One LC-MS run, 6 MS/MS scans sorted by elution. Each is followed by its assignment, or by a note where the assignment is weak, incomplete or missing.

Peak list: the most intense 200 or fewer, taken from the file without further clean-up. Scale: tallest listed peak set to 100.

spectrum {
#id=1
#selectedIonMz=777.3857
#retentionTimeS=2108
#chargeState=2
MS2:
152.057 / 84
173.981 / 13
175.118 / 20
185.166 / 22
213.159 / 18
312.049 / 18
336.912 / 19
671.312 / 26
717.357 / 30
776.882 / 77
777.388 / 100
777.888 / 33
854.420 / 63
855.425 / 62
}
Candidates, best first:
#1 VLAYHDHSGAGAQAR via the M+1 peak - 90%
Modified residues: none; Organism: Ruegeria pomeroyi; Observed mass: 1552.757 Da (M+1 peak)
What each peak is:
175.118: y1
185.166: a2
213.159: b2
717.357: y8
776.882: precursor(2+)
777.388: precursor(2+) iso1
777.888: precursor(2+) iso2
854.420: y9
855.425: y9 iso1

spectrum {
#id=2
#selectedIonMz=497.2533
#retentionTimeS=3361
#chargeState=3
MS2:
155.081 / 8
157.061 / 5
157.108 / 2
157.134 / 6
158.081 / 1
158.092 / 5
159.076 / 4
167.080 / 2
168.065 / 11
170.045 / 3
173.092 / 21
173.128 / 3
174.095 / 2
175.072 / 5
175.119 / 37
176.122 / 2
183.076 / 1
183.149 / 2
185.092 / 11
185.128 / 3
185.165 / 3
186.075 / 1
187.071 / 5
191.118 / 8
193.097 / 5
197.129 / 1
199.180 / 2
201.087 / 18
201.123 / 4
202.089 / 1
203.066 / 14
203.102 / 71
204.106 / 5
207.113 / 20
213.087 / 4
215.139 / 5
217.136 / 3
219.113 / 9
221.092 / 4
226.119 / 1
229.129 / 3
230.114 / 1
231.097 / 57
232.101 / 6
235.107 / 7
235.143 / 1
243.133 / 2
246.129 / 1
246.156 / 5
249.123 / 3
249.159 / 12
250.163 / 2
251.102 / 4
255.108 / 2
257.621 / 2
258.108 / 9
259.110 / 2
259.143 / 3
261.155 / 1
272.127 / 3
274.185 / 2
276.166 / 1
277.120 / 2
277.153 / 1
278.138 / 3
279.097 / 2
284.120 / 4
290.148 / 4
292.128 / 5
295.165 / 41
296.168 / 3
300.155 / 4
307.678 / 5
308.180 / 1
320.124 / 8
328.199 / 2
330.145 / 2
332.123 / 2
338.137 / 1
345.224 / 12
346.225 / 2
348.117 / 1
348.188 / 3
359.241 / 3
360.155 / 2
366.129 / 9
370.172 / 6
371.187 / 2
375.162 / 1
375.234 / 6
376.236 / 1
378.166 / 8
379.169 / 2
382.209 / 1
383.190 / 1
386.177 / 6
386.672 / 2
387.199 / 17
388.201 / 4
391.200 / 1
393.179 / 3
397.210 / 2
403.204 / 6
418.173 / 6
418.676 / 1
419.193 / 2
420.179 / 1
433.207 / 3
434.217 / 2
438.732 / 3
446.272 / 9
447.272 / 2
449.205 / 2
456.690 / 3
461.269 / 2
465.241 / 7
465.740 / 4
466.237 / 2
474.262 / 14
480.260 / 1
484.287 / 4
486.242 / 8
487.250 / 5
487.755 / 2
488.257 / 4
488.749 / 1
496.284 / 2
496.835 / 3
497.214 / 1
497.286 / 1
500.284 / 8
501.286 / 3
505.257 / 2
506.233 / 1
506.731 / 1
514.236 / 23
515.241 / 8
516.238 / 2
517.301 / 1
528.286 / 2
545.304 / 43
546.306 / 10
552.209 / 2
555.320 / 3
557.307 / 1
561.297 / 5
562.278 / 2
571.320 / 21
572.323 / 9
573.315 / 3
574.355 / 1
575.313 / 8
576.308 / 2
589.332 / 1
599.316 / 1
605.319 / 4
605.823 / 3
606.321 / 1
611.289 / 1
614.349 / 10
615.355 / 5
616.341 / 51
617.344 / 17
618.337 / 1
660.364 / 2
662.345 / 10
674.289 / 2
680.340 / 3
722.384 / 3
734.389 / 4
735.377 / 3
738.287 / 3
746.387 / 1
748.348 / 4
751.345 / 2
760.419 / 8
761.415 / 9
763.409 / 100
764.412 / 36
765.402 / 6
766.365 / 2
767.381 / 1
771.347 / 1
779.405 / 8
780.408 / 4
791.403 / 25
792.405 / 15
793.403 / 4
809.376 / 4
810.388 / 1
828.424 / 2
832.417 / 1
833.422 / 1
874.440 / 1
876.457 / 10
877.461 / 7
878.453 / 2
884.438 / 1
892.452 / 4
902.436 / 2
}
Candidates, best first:
#1 DRNQPPGFEATVR via the M+3 peak - 90%
Modified residues: none; Organism: Ruegeria pomeroyi; Observed mass: 1488.738 Da (M+3 peak)
What each peak is:
157.108: y1-H2O
158.092: y1-NH3
175.119: y1
176.122: y1 iso1
255.108: b2-NH3
257.621: b4(2+)
274.185: y2
375.234: y3
376.236: y3 iso1
386.177: b3
438.732: y8(2+)
446.272: y4
447.272: y4 iso1
486.242: a4
487.250: a4 iso1
488.257: a4 iso2
514.236: b4
515.241: b4 iso1
557.307: y5-H2O
575.313: y5
611.289: b5
722.384: y6
779.405: y7
780.408: y7 iso1
876.457: y8
877.461: y8 iso1

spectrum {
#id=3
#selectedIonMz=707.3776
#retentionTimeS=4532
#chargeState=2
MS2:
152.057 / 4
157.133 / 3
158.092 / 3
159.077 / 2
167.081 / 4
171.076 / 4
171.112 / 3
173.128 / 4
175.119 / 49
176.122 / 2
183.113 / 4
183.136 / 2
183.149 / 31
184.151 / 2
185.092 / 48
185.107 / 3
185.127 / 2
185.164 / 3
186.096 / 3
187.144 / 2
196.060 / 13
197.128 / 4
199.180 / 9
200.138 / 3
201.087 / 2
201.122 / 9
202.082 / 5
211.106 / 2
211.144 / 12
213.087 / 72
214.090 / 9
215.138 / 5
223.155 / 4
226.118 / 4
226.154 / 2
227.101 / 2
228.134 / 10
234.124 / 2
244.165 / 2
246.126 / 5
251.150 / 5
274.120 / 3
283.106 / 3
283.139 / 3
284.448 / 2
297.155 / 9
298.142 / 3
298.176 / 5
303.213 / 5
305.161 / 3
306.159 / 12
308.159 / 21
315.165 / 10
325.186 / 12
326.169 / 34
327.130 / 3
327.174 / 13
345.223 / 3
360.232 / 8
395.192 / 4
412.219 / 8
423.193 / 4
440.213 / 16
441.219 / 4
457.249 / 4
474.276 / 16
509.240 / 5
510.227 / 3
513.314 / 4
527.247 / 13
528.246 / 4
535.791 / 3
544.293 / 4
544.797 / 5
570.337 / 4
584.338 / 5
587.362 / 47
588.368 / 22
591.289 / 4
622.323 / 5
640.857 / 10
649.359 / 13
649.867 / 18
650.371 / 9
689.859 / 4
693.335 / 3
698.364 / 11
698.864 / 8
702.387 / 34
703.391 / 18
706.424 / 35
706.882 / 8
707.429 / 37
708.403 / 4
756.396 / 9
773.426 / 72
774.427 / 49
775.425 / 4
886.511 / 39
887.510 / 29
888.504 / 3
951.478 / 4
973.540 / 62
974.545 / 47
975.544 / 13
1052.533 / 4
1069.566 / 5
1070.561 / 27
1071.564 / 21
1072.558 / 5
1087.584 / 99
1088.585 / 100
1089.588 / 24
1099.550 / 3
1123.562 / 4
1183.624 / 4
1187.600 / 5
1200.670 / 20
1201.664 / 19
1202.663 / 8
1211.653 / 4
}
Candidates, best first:
#1 DPINSLADLNGKR via the M+1 peak - 99%
Modified residues: none; Organism: Ruegeria pomeroyi; Observed mass: 1412.741 Da (M+1 peak)
What each peak is:
157.133: internal-LA-CO
158.092: y1-NH3
173.128: internal-SL-CO
175.119: y1
176.122: y1 iso1
183.113: internal-SL-H2O
183.149: internal-PI-CO
184.151: internal-PI-CO iso1
185.092: a2
185.127: internal-LA
200.138: internal-IN-CO
201.122: internal-SL
202.082: internal-NS
211.144: internal-PI
213.087: b2
214.090: b2 iso1
228.134: internal-IN
297.155: internal-INS-H2O
298.176: a3
303.213: y2
308.159: b3-H2O
315.165: internal-INS
325.186: internal-PIN
326.169: b3
327.174: b3 iso1
360.232: y3
412.219: a4
440.213: b4
441.219: b4 iso1
457.249: y4-NH3
474.276: y4
509.240: b5-H2O
527.247: b5
528.246: b5 iso1
544.293: y10(2+)
544.797: y10(2+) iso1
570.337: y5-NH3
587.362: y5
588.368: y5 iso1
622.323: b6-H2O
640.857: y12-NH3(2+)
649.359: y12(2+)
698.364: precursor-NH3(2+)
698.864: precursor-NH3(2+) iso1
702.387: y6
703.391: y6 iso1
706.882: precursor(2+)
756.396: y7-NH3
773.426: y7
774.427: y7 iso1
775.425: y7 iso2
886.511: y8
887.510: y8 iso1
973.540: y9
974.545: y9 iso1
975.544: y9 iso2
1069.566: y10-H2O
1070.561: y10-NH3
1071.564: y10-NH3 iso1
1072.558: y10-NH3 iso2
1087.584: y10
1088.585: y10 iso1
1089.588: y10 iso2
1200.670: y11
1201.664: y11 iso1
1202.663: y11 iso2

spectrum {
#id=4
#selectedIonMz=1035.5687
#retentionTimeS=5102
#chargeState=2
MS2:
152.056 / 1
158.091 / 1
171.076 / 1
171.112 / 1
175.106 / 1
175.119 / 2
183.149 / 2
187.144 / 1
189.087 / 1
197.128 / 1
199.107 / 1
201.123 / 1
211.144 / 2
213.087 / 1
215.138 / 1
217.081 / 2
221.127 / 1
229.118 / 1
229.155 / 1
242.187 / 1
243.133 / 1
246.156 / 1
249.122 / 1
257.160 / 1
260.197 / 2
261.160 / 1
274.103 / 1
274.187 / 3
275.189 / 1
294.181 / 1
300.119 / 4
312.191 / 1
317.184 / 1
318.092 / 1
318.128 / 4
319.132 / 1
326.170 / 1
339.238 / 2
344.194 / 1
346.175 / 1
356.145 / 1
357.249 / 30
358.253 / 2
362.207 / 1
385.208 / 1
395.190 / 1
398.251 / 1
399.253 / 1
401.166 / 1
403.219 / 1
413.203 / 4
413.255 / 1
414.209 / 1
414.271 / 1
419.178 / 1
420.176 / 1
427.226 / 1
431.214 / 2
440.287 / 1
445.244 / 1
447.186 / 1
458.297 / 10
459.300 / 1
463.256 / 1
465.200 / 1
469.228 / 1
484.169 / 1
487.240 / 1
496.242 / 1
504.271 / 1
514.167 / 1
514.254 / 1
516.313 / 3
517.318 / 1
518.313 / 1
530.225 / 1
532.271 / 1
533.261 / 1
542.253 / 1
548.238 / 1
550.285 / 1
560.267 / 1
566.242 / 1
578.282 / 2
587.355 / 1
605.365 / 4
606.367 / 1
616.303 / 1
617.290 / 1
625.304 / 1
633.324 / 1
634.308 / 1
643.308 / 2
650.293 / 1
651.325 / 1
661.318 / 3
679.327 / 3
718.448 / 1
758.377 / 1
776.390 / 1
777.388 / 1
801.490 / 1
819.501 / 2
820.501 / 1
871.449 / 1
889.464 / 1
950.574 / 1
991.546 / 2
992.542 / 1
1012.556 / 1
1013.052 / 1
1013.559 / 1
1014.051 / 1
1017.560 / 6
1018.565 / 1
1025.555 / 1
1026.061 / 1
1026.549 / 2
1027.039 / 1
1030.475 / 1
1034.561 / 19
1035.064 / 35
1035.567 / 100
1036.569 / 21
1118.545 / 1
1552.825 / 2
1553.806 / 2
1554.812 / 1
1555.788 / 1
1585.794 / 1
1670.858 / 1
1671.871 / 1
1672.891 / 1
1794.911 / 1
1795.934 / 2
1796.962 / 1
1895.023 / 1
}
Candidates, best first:
#1 GLARPIQTLTGAGSNDIEVR via the M+2 peak - 75%
Observed mass: 2069.123 Da (M+2 peak)
What each peak is:
158.091: y1-NH3
171.112: b2
175.119: y1
257.160: y2-NH3
274.187: y2
275.189: y2 iso1
398.251: b4
399.253: b4 iso1
516.313: y4
517.318: y4 iso1
889.464: b18-NH3(2+)
950.574: b9
1025.555: precursor-H2O(2+)
1026.061: precursor-NH3(2+)
1034.561: precursor(2+)
1035.064: precursor(2+) iso1
1035.567: precursor(2+) iso2
1118.545: y11
1552.825: b16
1555.788: y15-H2O
1670.858: y16
1671.871: y16 iso1
1794.911: b18

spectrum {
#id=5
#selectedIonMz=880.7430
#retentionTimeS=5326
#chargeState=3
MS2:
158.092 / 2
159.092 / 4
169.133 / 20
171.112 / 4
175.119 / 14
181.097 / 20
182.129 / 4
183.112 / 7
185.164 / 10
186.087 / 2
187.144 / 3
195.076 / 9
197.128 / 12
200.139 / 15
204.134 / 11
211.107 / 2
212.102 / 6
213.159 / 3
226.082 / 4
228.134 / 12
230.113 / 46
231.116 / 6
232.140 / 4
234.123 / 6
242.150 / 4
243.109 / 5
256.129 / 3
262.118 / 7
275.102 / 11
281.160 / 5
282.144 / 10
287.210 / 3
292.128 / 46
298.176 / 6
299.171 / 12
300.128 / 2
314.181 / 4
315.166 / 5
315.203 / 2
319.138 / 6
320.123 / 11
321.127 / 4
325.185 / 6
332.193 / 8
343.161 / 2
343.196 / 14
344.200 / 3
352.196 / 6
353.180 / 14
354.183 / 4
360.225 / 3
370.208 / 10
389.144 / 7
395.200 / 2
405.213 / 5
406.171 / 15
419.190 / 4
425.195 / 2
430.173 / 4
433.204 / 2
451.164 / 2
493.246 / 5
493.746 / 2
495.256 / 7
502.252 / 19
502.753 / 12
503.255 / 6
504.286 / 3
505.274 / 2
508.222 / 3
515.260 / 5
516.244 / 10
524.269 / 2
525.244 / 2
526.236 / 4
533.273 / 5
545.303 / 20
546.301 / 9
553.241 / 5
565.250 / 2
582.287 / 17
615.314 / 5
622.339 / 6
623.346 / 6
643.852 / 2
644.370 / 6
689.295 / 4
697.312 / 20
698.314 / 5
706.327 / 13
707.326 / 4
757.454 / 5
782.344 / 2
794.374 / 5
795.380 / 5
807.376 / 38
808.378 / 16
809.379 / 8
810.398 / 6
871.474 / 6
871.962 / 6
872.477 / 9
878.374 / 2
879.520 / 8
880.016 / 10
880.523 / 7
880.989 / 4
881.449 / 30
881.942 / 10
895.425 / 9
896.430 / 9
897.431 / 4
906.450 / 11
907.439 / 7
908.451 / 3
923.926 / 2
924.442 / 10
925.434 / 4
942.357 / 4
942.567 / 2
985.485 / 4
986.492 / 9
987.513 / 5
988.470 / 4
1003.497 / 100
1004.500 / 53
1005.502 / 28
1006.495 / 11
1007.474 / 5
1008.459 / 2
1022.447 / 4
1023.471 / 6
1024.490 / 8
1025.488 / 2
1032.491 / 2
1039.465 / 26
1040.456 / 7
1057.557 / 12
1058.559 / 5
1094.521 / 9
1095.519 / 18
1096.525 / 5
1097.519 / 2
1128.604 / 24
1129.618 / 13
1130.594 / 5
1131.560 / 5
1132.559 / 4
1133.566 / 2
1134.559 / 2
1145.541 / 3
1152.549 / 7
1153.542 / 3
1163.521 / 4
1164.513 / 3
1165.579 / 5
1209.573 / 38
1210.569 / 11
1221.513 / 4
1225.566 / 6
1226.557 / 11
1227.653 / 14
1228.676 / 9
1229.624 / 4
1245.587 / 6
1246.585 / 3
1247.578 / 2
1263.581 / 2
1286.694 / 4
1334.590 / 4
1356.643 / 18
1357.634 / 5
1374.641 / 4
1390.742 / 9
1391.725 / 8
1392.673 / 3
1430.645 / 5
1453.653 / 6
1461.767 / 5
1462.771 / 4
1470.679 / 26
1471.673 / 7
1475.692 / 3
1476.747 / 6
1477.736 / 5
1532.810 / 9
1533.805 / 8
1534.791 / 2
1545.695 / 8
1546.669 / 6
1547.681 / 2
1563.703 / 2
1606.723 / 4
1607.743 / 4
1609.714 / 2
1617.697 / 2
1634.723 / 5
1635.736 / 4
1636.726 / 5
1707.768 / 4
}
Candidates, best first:
#1 TQLYTWHTMTENGAPVTC(cam)SNGLR via the M+3 peak - 98%
Modified residues: carbamidomethylation on C18; Organism: Ruegeria pomeroyi; Observed mass: 2639.207 Da (M+3 peak)
What each peak is:
158.092: y1-NH3
159.092: W immonium
175.119: y1
212.102: b2-H2O
230.113: b2
231.116: b2 iso1
243.109: internal-NGA
298.176: internal-PVT
315.203: a3
325.185: b3-H2O
343.196: b3
344.200: b3 iso1
405.213: internal-QLY
425.195: internal-TWH
493.246: y9-H2O(2+)
493.746: y9-H2O(2+) iso1
502.252: y9(2+)
502.753: y9(2+) iso1
503.255: y9(2+) iso2
526.236: internal-TWHT
689.295: y6-NH3
706.327: y6
707.326: y6 iso1
782.344: b13(2+)
807.376: y7
808.378: y7 iso1
809.379: y7 iso2
906.450: y8
985.485: y9-H2O
986.492: y9-H2O iso1
1003.497: y9
1004.500: y9 iso1
1005.502: y9 iso2
1131.560: y11
1132.559: y11 iso1
1133.566: y11 iso2
1245.587: y12
1246.585: y12 iso1
1247.578: y12 iso2
1263.581: b10
1374.641: y13
1475.692: y14
1546.669: b13-NH3
1547.681: b13-NH3 iso1
1606.723: y15
1617.697: b14-NH3
1634.723: b14
1635.736: b14 iso1
1636.726: b14 iso2
1707.768: y16

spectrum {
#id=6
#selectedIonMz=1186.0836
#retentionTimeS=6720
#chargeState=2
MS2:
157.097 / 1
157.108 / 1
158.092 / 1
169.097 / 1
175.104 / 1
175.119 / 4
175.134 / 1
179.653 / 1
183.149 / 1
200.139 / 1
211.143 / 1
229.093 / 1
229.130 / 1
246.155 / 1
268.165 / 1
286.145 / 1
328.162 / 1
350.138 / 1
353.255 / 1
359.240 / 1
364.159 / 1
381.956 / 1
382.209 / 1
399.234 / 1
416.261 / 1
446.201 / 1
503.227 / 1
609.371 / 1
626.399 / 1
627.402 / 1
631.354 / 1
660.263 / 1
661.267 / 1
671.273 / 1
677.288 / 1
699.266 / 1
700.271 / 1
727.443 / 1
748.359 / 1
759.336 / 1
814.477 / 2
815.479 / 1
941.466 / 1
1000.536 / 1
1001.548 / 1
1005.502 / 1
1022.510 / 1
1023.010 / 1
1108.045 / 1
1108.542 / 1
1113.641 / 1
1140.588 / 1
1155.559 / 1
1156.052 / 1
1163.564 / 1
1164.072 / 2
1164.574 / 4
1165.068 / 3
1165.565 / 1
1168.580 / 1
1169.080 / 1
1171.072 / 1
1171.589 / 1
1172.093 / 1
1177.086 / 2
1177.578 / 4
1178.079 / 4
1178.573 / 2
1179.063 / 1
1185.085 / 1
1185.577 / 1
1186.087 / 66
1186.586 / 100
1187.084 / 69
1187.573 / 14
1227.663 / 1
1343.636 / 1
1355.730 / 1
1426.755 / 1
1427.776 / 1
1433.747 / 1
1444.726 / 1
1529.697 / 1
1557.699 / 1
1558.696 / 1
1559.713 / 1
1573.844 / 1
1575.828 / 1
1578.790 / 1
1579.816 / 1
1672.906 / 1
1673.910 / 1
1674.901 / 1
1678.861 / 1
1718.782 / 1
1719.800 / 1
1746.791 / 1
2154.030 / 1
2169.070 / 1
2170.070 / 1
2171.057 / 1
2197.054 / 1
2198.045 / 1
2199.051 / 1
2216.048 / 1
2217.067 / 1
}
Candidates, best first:
#1 VGGNYGEVFAQNIGESTPIGLAR plus a sodium ion in place of a proton (+21.982 Da), site not determined - 90%
Organism: Ruegeria pomeroyi; Observed mass: 2370.153 Da
What each peak is:
157.097: b2
157.108: y1-H2O
158.092: y1-NH3
175.119: y1
183.149: internal-PI-CO
211.143: internal-PI
229.093: internal-GGN
229.130: y2-NH3
246.155: y2
268.165: internal-PIG
328.162: b4
359.240: y3
399.234: y4-NH3
416.261: y4
609.371: y6-NH3
626.399: y6
627.402: y6 iso1
671.273: a7
699.266: b7
700.271: b7 iso1
727.443: y7
814.477: y8
815.479: y8 iso1
1000.536: y10
1001.548: y10 iso1
1022.510: y19(2+)
1023.010: y19(2+) iso1
1108.045: y21(2+)
1108.542: y21(2+) iso1
1113.641: y11
1177.086: precursor-H2O(2+)
1177.578: precursor-NH3(2+)
1178.079: precursor-NH3(2+) iso1
1178.573: precursor-NH3(2+) iso2
1186.087: precursor(2+)
1186.586: precursor(2+) iso1
1187.084: precursor(2+) iso2
1227.663: y12
1355.730: y13
1426.755: y14
1529.697: a15
1557.699: b15
1558.696: b15 iso1
1559.713: b15 iso2
1573.844: y15
1672.906: y16
1673.910: y16 iso1
1674.901: y16 iso2
2169.070: a22
2170.070: a22 iso1
2171.057: a22 iso2
2197.054: b22
2198.045: b22 iso1
2199.051: b22 iso2

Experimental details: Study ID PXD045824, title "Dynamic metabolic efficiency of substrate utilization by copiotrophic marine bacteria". Species listed for the study: Alteromonas macleodii and Ruegeria pomeroyi DSS-3. Sample conditions: strain: DSS-3; material: cells; medium: acetate. Proteins were digested with trypsin. Spectrometer: Orbitrap Fusion.